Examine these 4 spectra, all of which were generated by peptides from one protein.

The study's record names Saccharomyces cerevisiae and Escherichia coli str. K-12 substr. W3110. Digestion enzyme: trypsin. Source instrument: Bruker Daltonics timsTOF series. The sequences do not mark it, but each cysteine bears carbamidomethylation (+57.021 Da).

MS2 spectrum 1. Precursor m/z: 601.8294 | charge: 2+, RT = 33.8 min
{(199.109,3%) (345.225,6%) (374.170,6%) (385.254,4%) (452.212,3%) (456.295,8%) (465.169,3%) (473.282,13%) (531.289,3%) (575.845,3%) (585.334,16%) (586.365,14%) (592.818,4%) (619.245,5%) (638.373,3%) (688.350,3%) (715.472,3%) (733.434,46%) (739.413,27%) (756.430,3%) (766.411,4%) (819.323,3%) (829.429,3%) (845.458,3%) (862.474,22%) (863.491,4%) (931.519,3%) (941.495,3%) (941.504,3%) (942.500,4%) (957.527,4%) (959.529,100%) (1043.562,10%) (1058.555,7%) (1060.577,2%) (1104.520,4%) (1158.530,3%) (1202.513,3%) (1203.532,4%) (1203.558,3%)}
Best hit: AATPEFLQGLR
Match confidence: very strong
Annotated peaks: int(TP) 199.109 | y3 345.225 | int(PEF) 374.170 | b5-H2O 452.212 | y4 473.282 | y5 586.365 | parent-H2O^2 592.818 | y6 733.434 | y7 862.474 | y8-NH3 942.500 | y8 959.529 | y9 1060.577

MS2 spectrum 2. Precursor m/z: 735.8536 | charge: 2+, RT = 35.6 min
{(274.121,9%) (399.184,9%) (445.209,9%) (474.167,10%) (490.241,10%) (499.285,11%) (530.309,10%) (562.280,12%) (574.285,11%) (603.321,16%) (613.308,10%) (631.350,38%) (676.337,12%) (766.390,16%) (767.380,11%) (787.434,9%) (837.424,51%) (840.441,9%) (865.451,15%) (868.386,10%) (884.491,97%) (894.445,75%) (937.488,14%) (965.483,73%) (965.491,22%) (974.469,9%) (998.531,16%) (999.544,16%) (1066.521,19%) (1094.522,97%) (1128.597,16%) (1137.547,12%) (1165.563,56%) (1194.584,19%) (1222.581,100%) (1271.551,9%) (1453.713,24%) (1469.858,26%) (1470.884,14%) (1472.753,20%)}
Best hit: ARDFLYAGAEAGVM
Match confidence: very strong
Annotated peaks: b4 490.241 | b11-H2O^2 574.285 | b5 603.321 | b6 766.390 | b7 837.424 | y9 868.386 | b8 894.445 | a9 937.488 | b9 965.483 | b10 1094.522 | b11 1165.563 | a12 1194.584 | b12 1222.581

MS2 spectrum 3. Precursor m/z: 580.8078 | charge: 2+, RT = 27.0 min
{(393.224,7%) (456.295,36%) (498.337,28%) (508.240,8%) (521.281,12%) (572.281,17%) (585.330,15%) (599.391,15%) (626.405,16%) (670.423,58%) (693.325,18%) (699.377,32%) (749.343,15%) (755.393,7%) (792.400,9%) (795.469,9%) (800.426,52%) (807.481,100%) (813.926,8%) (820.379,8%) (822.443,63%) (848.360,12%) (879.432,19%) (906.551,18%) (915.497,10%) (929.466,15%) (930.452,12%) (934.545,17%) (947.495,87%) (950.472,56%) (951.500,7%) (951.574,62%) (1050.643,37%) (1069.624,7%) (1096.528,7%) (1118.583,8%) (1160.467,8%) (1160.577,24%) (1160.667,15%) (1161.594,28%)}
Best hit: NVFTNEPALR
Match confidence: very strong
Annotated peaks: y4 456.295 | y5 585.330 | y6 699.377 | y7 800.426 | y8 947.495

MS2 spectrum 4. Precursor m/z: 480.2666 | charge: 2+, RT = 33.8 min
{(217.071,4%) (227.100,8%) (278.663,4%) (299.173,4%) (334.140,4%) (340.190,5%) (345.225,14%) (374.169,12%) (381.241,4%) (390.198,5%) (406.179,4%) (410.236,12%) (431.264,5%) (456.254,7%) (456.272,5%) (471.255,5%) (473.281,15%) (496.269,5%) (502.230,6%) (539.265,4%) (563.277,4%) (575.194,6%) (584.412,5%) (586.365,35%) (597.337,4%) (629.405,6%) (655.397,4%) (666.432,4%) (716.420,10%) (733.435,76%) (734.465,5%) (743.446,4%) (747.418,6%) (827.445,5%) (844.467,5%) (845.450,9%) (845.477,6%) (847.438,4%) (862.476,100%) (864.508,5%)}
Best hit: PEFLQGLR
Match confidence: very strong
Annotated peaks: b2 227.100 | y3 345.225 | b3 374.169 | int(EFL) 390.198 | y4-NH3 456.254 | y4 473.281 | y5 586.365 | y6 733.435 | y7-H2O 844.467 | y7-NH3 845.450 | y7 862.476

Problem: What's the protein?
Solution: Acetylornithine/succinyldiaminopimelate aminotransferase (argD, Q8X4S6, Escherichia coli).

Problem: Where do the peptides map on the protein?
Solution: NVFTNEPALR (79-88), AATPEFLQGLR (203-213), PEFLQGLR (206-213), ARDFLYAGAEAGVM (354-367).

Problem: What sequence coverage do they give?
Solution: 9% of the sequence (35 out of 406 residues).